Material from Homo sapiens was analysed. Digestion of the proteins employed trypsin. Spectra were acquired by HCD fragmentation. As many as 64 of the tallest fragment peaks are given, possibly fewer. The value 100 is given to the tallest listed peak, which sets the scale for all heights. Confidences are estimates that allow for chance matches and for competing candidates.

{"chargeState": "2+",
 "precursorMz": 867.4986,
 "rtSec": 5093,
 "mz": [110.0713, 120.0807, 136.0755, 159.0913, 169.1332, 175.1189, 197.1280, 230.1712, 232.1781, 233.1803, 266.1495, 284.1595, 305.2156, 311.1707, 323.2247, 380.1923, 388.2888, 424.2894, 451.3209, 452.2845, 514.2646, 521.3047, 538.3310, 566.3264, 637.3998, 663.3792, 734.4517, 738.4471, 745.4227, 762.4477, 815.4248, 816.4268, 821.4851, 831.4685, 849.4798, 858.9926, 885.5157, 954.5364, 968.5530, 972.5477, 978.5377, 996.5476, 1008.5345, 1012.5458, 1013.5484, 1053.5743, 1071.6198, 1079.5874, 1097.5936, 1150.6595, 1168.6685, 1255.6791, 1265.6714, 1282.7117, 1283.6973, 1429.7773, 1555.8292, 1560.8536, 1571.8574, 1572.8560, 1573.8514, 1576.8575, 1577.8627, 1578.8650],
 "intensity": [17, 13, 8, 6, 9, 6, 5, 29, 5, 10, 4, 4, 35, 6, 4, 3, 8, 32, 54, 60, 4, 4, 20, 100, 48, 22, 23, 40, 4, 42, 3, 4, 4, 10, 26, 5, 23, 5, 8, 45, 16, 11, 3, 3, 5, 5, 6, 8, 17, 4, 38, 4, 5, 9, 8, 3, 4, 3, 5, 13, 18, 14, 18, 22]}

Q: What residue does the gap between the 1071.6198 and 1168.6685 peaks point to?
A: It works out to 97.0487, which fits proline (P) (residue mass 97.0528).

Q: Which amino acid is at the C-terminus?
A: Lysine [K].

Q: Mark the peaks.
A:
| m/z | ion |
|---|---|
| 451.3209 | y1 |
| 637.3998 | y2 |
| 738.4471 | y3 |
| 885.5157 | y4 |
| 972.5477 | y5 |
| 1071.6198 | y6 |
| 1168.6685 | y7 |
| 1282.7117 | y8 |
| 452.2845 | b1 |
| 566.3264 | b2 |
| 663.3792 | b3 |
| 762.4477 | b4 |
| 849.4798 | b5 |
| 996.5476 | b6 |
| 1097.5936 | b7 |
| 954.5364 | y5-H2O |
| 1150.6595 | y7-H2O |
| 745.4227 | b4-NH3 |
| 831.4685 | b5-H2O |
| 978.5377 | b6-H2O |
| 1079.5874 | b7-H2O |
| 1265.6714 | b8-H2O |
| 424.2894 | a1 |
| 538.3310 | a2 |
| 734.4517 | a4 |
| 821.4851 | a5 |
| 968.5530 | a6 |
| 858.9926 | parent-NH3^2 |
| 169.1332 | int PV-CO |
| 197.1280 | int PV |
| 266.1495 | int PVS-H2O |
| 284.1595 | int PVS |
| 311.1707 | int NPV |
| 120.0807 | Imm-F |
| 159.0913 | Imm-W |
| 305.2156 | intact tag |

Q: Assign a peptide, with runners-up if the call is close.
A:
1. (+304.21)-FNPVSFTWK(+304.21) - very strong, 99%

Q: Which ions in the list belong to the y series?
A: y1, y2, y3, y4, y5, y6, y7 and y8.

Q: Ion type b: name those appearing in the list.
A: b1, b2, b3, b4, b5, b6 and b7.

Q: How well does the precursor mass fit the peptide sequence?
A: A theoretical m/z of 867.4972 puts the error at +1.7 ppm.